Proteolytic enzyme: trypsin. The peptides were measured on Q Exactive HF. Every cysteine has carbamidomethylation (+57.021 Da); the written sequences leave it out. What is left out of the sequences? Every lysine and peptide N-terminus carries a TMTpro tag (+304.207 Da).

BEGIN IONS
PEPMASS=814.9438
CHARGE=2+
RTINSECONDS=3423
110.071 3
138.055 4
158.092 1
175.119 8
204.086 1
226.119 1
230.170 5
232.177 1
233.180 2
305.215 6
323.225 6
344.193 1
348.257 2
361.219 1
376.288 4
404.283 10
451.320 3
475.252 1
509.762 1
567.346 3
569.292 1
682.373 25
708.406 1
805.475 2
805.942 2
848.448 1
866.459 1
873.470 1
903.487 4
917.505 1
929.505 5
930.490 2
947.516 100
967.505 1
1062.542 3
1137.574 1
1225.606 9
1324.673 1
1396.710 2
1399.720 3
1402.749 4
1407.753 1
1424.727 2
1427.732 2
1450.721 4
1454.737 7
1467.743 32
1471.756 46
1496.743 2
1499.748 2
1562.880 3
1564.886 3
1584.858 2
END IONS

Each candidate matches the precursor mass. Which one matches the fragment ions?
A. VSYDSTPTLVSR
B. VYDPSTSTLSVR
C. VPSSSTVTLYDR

B
Compare the matched b and y ions: 4 for A, 10 for B and 3 for C.

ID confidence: confident
Fragment annotation: 175.119 (y1), 361.219 (y3), 947.516 (y9), 1062.542 (y10), 1225.606 (y11), 404.283 (b1), 567.346 (b2), 682.373 (b3), 866.459 (b5), 967.505 (b6), 158.092 (y1-NH3), 344.193 (y3-NH3), 929.505 (y9-H2O), 930.490 (y9-NH3), 848.448 (b5-H2O), 1137.574 (b8-H2O), 376.288 (a1), 805.942 (parent-H2O++), 305.215 (intact tag)